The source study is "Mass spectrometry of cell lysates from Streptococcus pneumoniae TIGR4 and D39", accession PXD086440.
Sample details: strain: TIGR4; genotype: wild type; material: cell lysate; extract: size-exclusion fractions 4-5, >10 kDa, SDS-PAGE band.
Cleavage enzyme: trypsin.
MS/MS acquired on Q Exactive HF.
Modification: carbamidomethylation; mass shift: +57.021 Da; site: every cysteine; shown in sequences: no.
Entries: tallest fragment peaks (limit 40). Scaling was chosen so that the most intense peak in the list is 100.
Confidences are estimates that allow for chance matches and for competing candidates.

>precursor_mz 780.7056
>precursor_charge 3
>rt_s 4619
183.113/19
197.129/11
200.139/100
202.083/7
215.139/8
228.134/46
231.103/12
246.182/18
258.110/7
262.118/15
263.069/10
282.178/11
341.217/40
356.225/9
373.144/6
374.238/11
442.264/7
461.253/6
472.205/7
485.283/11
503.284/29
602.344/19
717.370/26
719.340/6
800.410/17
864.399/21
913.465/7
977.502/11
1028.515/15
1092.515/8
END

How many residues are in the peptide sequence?
It contains 20 residues.

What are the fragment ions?
246.182 [y2] | 374.238 [y3] | 503.284 [y4] | 602.344 [y5] | 717.370 [y6] | 864.399 [y7] | 977.502 [y8] | 1092.515 [y9] | 228.134 [b2] | 341.217 [b3] | 442.264 [b4] | 800.410 [y7-64] | 200.139 [a2] | 197.129 [internal-LT-18] | 202.083 [internal-NS] | 215.139 [internal-LT] | 262.118 [internal-FN] | 263.069 [internal-M(+15.99)D] | 472.205 [internal-DVEQ]

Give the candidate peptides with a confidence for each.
{"NLLTEFNSNNTDLM(+15.99)DVEQVK": "99%"}

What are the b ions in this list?
b2, b3 and b4.